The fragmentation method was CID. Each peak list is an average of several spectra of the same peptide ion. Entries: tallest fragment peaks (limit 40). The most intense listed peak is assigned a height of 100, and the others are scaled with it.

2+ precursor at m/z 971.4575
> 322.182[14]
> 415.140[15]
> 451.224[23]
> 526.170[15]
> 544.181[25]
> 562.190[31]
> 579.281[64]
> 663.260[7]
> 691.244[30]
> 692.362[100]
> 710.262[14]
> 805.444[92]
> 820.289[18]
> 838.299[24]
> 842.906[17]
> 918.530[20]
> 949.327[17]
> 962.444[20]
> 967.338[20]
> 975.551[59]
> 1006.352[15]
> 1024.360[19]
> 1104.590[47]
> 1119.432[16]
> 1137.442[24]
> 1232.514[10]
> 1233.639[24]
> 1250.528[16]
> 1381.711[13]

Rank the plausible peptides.
EESSEFEEGIILQEFR
Match probability: 99%

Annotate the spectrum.
322.182  y2
415.140  b4-H2O
451.224  y3
544.181  b5-H2O
562.190  b5
579.281  y4
691.244  b6-H2O
692.362  y5
805.444  y6
820.289  b7-H2O
838.299  b7
918.530  y7
949.327  b8-H2O
962.444  parent-H2O 2+
967.338  b8
975.551  y8
1006.352  b9-H2O
1024.360  b9
1104.590  y9
1119.432  b10-H2O
1137.442  b10
1232.514  b11-H2O
1233.639  y10
1250.528  b11

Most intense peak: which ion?
Peak at m/z 692.362, assigned y5: the last 5 residues (LQEFR), charge 1+.